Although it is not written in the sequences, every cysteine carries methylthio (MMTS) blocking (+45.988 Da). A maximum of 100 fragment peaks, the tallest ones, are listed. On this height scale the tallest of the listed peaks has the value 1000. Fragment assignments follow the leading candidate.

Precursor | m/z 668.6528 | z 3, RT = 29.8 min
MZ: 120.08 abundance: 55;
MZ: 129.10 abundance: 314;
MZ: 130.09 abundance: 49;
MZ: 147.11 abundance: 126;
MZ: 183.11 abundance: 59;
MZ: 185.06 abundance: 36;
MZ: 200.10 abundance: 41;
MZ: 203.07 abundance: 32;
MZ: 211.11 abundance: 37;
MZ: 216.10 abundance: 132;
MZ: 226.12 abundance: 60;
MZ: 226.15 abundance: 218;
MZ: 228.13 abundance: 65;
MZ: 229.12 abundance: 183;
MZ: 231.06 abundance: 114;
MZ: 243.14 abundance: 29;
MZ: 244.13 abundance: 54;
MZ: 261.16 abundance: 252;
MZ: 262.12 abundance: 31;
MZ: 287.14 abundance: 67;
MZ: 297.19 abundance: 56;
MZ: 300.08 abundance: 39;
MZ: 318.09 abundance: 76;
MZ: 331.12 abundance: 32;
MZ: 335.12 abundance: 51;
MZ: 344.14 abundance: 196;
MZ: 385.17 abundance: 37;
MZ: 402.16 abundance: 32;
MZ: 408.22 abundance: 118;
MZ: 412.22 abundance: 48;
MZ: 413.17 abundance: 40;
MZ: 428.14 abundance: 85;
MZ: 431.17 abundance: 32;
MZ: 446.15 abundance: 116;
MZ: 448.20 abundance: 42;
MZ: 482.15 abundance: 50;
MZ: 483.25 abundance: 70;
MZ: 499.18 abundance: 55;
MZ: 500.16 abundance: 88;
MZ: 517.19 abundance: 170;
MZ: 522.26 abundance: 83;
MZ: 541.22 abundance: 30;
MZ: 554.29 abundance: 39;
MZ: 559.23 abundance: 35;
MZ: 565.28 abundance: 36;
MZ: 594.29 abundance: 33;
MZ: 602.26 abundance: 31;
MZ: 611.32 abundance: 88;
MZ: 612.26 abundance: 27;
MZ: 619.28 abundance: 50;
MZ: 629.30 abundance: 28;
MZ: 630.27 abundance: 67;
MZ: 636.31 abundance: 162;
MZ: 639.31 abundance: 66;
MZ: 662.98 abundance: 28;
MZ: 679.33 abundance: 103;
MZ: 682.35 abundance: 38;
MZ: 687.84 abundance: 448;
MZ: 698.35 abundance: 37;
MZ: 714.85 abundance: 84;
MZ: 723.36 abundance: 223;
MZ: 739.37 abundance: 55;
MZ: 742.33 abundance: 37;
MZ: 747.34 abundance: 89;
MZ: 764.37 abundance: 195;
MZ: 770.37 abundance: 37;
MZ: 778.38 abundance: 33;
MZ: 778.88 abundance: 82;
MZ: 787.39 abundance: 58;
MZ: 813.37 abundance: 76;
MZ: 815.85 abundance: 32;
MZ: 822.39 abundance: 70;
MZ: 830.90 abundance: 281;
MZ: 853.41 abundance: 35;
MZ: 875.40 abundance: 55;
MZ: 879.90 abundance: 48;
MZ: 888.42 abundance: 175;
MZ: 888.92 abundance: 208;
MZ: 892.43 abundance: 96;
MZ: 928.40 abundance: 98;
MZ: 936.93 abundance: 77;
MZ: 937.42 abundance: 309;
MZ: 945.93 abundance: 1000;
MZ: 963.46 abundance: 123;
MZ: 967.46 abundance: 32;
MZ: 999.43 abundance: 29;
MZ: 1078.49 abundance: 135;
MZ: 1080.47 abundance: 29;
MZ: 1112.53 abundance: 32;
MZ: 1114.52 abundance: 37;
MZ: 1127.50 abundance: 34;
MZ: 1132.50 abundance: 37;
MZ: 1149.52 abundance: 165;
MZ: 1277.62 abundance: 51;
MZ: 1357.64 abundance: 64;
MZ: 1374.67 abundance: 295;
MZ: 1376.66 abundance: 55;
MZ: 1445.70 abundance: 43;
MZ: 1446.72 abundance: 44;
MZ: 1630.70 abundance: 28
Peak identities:
y_1	147.11
y_2	261.16
y_3	408.22
y_4	522.26
y_5	636.31
y_6	764.37
y_7	892.43
y_8	963.46
y_9	1078.49
y_10	1149.52
y_11	1277.62
y_11^2	639.31
y_12	1374.67
y_12^2	687.84
y_13	1445.70
y_13^2	723.36
y_14^2	787.39
y_15^2	830.90
y_16^2	888.42
y_17^2	945.93
b_2	229.12
b_3	344.14
b_4	431.17
b_5	559.23
b_6	630.27
y_1-H2O	129.10
y_1-NH3	130.09
y_2-H2O	243.14
y_2-NH3	244.13
y_5-NH3	619.28
y_6-NH3	747.34
y_7-NH3	875.40
y_10-NH3	1132.50
y_12-NH3	1357.64
y_12-NH3^2	679.33
y_13-NH3^2	714.85
y_14-H2O^2	778.38
y_14-NH3^2	778.88
y_15-NH3^2	822.39
y_16-NH3^2	879.90
y_17-H2O^2	936.93
y_17-NH3^2	937.42
b_2-H2O	211.11
b_4-H2O	413.17
b_5-H2O	541.22
b_6-H2O	612.26
precursor-NH3^3	662.98
internal DS-H2O	185.06
internal QA	200.10
internal DS	203.07
internal SQ	216.10
internal PK	226.15
internal N(+0.98)D	231.06
internal NF	262.12
internal SQA	287.14
internal APK	297.19
internal N(+0.98)DS-H2O	300.08
internal N(+0.98)DS	318.09
internal DSQ	331.12
internal DSQA	402.16
internal PKAD	412.22
internal N(+0.98)DSQ	446.15
internal PKADA	483.25
internal PKADAQ	611.32
immonium F	120.08
y_16^2 iso1	888.92
Sequence: LN(+0.98)DSQAPKADAQQNNFNK - very high
Formula: C83H130N26O32
Calculated monoisotopic mass: 2002.9344 Da
Precursor mass error: +1.1 ppm
Intensity explained: 82%
Cleavages seen: 17 of 17

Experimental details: Protease: trypsin. Fragmentation used: HCD.